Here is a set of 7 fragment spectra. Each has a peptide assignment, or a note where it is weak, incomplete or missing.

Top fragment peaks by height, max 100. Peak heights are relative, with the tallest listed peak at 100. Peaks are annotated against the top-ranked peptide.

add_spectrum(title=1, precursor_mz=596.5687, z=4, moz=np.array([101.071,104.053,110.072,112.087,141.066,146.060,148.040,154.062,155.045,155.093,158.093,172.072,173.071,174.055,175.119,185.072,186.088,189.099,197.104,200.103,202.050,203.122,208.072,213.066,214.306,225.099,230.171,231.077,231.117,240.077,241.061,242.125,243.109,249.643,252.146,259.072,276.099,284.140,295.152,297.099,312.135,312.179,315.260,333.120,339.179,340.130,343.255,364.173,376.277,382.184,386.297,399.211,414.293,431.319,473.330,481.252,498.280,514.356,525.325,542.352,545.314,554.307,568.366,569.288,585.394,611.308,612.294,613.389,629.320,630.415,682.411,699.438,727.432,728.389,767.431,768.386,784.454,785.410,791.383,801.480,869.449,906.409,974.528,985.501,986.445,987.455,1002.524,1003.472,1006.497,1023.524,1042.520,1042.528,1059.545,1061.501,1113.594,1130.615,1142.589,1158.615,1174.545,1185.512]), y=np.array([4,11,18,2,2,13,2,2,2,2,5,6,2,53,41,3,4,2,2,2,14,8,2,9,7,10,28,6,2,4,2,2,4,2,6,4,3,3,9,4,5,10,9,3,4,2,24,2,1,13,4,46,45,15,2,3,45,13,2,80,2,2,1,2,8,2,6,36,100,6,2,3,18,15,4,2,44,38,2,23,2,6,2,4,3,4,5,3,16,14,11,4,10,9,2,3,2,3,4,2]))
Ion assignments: 175.119 is y1, 312.179 is y2, 554.307 is y4, 869.449 is y7, 545.314 is b3, 791.383 is b5, 906.409 is b6, 158.093 is y1-NH3, 295.152 is y2-NH3, 104.053 is M immonium, 110.072 is H immonium, 112.087 is R-NH3 immonium, 230.171 is cleaved tag
Potential peptides:
  [+229.1629]-EVSMDDHK[+229.1629]LSLDELHR with an M+1 precursor (prob. 75%)
  something unlisted (prob. 25%)

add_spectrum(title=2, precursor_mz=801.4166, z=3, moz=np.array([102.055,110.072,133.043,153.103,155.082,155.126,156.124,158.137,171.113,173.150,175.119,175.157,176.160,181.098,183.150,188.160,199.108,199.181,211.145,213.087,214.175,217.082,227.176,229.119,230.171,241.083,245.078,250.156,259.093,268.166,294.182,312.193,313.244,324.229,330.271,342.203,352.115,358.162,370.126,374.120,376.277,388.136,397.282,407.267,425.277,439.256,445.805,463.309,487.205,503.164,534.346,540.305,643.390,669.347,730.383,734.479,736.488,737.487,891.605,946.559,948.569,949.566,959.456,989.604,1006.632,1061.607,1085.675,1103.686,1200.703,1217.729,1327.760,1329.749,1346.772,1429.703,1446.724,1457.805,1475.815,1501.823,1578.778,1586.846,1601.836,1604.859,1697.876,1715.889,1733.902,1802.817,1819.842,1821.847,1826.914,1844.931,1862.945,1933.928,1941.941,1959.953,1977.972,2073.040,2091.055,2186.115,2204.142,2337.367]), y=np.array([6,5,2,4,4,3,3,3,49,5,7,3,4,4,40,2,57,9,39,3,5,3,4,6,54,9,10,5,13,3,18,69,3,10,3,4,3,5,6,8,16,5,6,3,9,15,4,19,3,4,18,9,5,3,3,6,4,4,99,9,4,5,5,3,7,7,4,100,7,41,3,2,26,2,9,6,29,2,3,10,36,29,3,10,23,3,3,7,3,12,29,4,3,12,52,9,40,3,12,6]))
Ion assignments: 376.277 is y1, 463.309 is y2, 534.346 is y3, 891.605 is y4, 1006.632 is y5, 1103.686 is y6, 1217.729 is y7, 1346.772 is y8, 1475.815 is y9, 1604.859 is y10, 1733.902 is y11, 1862.945 is y12, 1977.972 is y13, 2091.055 is y14, 2204.142 is y15, 199.108 is b2, 312.193 is b3, 425.277 is b4, 540.305 is b5, 669.347 is b6, 989.604 is y5-NH3, 1085.675 is y6-H2O, 1200.703 is y7-NH3, 1329.749 is y8-NH3, 1457.805 is y9-H2O, 1586.846 is y10-H2O, 1715.889 is y11-H2O, 1844.931 is y12-H2O, 1959.953 is y13-H2O, 2073.040 is y14-H2O, 2186.115 is y15-H2O, 181.098 is b2-H2O, 294.182 is b3-H2O, 407.267 is b4-H2O, 171.113 is a2, 397.282 is a4, 183.150 is int(PL-CO), 199.181 is int(LL-CO), 211.145 is int(PL), 213.087 is int(PD), 217.082 is int(DE-CO), 227.176 is int(LL), 229.119 is int(LD), 241.083 is int(EE-H2O), 245.078 is int(DE), 259.093 is int(EE), 324.229 is int(PLL), 342.203 is int(LLD), 358.162 is int(LDE), 370.126 is int(EEE-H2O), 374.120 is int(DEE), 388.136 is int(EEE), 439.256 is int(PLLD), 487.205 is int(LDEE), 503.164 is int(DEEE), 102.055 is E immonium, 230.171 is cleaved tag
Potential peptides:
  TPLLDEEEEENPDK[+229.1629]ASK[+229.1629] (prob. 99%)

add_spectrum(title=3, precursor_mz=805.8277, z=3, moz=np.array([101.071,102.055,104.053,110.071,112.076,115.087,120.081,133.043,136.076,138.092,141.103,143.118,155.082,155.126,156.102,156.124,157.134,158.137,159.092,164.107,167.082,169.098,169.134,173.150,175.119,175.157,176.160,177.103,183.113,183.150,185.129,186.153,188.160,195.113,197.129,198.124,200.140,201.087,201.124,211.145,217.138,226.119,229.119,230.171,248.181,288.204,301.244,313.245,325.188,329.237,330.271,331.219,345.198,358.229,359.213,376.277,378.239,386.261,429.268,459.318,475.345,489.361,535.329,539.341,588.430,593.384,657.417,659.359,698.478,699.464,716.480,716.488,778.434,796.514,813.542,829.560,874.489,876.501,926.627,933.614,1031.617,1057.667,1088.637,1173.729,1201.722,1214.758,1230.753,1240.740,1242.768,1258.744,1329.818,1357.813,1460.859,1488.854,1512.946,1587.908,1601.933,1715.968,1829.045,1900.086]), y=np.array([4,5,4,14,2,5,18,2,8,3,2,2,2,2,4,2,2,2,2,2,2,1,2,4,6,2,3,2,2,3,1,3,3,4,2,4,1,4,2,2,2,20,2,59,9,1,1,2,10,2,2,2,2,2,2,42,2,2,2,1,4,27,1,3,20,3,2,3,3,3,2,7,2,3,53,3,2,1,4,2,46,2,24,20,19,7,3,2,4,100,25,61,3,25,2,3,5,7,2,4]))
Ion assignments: 376.277 is y1, 489.361 is y2, 588.430 is y3, 716.488 is y4, 813.542 is y5, 926.627 is y6, 1057.667 is y7, 359.213 is b1, 829.560 is b3, 1031.617 is b5, 1088.637 is b6, 1201.722 is b7, 1258.744 is b8, 1357.813 is b9, 1488.854 is b10, 1601.933 is b11, 698.478 is y4-H2O, 699.464 is y4-NH3, 796.514 is y5-NH3, 1240.740 is b8-H2O, 331.219 is a1, 1173.729 is a7, 1230.753 is a8, 1329.818 is a9, 1460.859 is a10, 183.113 is int(LS-H2O), 183.150 is int(LP-CO), 198.124 is int(PQ-CO), 201.124 is int(LS), 211.145 is int(LP), 226.119 is int(PQ), 325.188 is int(PQV), 101.071 is Q immonium, 102.055 is E immonium, 104.053 is M immonium, 230.171 is cleaved tag
Potential peptides:
  [+229.1629]-EK[+229.1629]LSDGIGVMLPQVLK[+229.1629] with an M+1 precursor (prob. 99%)

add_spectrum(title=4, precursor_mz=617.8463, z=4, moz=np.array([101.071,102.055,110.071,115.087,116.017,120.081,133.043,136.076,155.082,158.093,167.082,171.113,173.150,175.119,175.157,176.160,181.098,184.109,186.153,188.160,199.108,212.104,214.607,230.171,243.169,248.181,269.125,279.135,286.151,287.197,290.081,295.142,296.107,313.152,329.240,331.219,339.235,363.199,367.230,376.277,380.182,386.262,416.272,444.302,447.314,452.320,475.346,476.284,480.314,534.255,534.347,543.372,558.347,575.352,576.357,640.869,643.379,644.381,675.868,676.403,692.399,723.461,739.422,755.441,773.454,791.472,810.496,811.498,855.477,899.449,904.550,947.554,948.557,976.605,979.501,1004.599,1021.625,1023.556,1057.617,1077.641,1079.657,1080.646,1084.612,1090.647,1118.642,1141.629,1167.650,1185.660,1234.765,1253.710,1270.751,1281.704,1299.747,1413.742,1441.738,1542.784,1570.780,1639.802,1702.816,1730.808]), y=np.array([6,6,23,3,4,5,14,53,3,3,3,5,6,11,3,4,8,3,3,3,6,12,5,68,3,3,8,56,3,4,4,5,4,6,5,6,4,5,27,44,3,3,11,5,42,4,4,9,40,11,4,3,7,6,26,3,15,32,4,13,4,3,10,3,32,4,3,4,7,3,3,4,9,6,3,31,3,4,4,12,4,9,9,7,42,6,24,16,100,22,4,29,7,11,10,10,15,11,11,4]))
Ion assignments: 175.119 is y1, 363.199 is y3, 476.284 is y4, 575.352 is y5, 676.403 is y6, 773.454 is y7, 329.240 is b1, 416.272 is b2, 723.461 is b5, 810.496 is b6, 947.554 is b7, 1084.612 is b8, 1185.660 is b9, 158.093 is y1-NH3, 755.441 is y7-H2O, 1167.650 is b9-H2O, 640.869 is b10-H2O^2, 101.071 is Q immonium, 110.071 is H immonium, 230.171 is cleaved tag, 576.357 is y5 13C, 811.498 is b6 13C, 948.557 is b7 13C
Potential peptides:
  [+229.1629]-VSPPLSHHTLPNGQPTVLTSR with an M+1 precursor (prob. 98%)

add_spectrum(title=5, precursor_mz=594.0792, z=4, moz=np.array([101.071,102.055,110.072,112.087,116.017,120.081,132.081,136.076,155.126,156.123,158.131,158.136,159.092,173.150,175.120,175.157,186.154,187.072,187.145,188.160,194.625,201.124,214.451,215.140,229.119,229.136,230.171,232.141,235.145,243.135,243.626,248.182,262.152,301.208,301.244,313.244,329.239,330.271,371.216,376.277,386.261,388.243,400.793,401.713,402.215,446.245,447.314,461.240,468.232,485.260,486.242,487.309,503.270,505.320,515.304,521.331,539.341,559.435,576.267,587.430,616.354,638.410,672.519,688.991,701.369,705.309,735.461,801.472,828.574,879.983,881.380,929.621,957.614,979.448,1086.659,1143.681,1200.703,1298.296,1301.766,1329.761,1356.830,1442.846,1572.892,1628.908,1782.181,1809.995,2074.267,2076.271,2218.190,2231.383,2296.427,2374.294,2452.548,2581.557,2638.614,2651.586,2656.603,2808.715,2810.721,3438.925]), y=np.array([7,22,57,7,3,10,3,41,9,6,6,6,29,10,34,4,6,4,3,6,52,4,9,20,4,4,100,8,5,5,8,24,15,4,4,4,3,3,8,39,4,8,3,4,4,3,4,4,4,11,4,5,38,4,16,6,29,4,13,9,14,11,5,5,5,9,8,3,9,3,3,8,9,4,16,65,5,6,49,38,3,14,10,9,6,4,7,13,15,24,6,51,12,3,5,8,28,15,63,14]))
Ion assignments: 175.120 is y1, 388.243 is y3, 194.625 is y3^2, 503.270 is y4, 616.354 is y5, 401.713 is y7^2, 587.430 is b1, 828.574 is b3, 957.614 is b4, 1086.659 is b5, 1143.681 is b6, 1329.761 is b7, 1442.846 is b8, 1628.908 is b10, 371.216 is y3-NH3, 485.260 is y4-H2O, 486.242 is y4-NH3, 243.626 is y4-NH3^2, 559.435 is a1, 672.519 is a2, 929.621 is a4, 1301.766 is a7, 101.071 is Q immonium, 102.055 is E immonium, 112.087 is R-NH3 immonium, 159.092 is W immonium, 230.171 is cleaved tag
Potential peptides:
  [+229.1629]-K[+229.1629]LQEEGWLEGELN[+0.9840]GRR (prob. 99%)

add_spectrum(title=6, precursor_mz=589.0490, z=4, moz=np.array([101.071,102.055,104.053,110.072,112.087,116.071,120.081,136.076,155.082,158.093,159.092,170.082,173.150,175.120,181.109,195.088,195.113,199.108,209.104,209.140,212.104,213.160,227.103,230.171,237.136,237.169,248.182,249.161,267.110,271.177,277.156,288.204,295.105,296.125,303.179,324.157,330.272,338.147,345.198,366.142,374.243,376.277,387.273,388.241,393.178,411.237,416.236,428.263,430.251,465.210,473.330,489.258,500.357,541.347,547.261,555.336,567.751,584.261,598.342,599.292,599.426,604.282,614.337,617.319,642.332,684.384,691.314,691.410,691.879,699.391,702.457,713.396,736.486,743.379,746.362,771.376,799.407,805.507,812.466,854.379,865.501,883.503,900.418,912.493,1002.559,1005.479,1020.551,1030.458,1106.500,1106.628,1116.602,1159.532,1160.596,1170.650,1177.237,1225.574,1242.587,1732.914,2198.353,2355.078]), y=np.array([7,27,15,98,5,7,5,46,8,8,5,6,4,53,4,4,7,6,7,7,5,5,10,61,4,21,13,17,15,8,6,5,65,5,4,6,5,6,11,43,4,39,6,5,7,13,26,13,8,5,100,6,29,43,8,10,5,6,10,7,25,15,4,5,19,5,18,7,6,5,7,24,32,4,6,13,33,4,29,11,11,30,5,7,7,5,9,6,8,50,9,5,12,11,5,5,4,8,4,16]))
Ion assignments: 175.120 is y1, 303.179 is y2, 489.258 is y3, 617.319 is y4, 746.362 is y5, 430.251 is b2, 598.342 is b4, 865.501 is b7, 1002.559 is b8, 1170.650 is b10, 158.093 is y1-NH3, 101.071 is Q immonium, 102.055 is E immonium, 110.072 is H immonium, 112.087 is R-NH3 immonium, 159.092 is W immonium, 230.171 is cleaved tag
Potential peptides:
  [+229.1629]-EAPAPVAHPAPGGPEEQWQR (prob. 90%)

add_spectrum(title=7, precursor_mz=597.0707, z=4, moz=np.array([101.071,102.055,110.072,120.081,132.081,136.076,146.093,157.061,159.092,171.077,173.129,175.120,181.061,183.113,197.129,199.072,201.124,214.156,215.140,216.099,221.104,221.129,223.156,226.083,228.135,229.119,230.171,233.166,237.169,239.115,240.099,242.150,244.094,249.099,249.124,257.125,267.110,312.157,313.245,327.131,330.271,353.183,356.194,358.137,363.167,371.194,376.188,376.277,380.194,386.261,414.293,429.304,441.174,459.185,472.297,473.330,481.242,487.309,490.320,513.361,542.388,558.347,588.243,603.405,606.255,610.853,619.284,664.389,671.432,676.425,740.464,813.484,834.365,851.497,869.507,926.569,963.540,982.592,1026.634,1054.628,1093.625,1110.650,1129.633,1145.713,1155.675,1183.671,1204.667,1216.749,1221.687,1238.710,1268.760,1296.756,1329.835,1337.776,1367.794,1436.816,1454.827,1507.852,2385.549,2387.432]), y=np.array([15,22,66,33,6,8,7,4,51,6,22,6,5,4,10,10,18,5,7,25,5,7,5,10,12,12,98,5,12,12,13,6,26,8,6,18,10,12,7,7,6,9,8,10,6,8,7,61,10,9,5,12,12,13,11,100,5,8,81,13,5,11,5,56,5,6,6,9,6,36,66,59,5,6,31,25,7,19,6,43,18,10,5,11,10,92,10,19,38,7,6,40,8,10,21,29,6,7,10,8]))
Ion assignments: 376.277 is y1, 490.320 is y2, 603.405 is y3, 740.464 is y4, 869.507 is y5, 982.592 is y6, 1110.650 is y7, 1238.710 is y8, 1337.776 is y9, 244.094 is b2, 358.137 is b3, 459.185 is b4, 606.255 is b5, 834.365 is b7, 851.497 is y5-H2O, 1093.625 is y7-NH3, 1221.687 is y8-NH3, 610.853 is y8-H2O^2, 226.083 is b2-H2O, 441.174 is b4-H2O, 588.243 is b5-H2O, 216.099 is a2, 353.183 is int(QIE-H2O), 356.194 is int(VQQ), 363.167 is int(NTF), 371.194 is int(QIE), 376.188 is int(FLD), 380.194 is int(IEH), 101.071 is Q immonium, 102.055 is E immonium, 110.072 is H immonium, 120.081 is F immonium, 230.171 is cleaved tag
Potential peptides:
  NENTFLDLTVQQIEHLNK[+229.1629] (prob. 99%)

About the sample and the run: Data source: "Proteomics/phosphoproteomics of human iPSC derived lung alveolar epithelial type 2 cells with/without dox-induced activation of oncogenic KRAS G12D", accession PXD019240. The sample was obtained from Homo sapiens. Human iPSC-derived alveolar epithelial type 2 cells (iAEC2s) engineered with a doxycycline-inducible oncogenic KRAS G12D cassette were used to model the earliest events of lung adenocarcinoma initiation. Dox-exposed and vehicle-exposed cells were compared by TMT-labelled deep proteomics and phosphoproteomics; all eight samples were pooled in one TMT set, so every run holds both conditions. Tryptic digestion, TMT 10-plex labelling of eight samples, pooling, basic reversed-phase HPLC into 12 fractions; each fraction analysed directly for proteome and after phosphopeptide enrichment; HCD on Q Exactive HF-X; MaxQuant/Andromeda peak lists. Cleavage enzyme: trypsin. Tandem mass spectra were obtained on Q Exactive HF-X. Peaks come from MaxQuant's processed lists, in which most multiply charged fragments are given as 1+.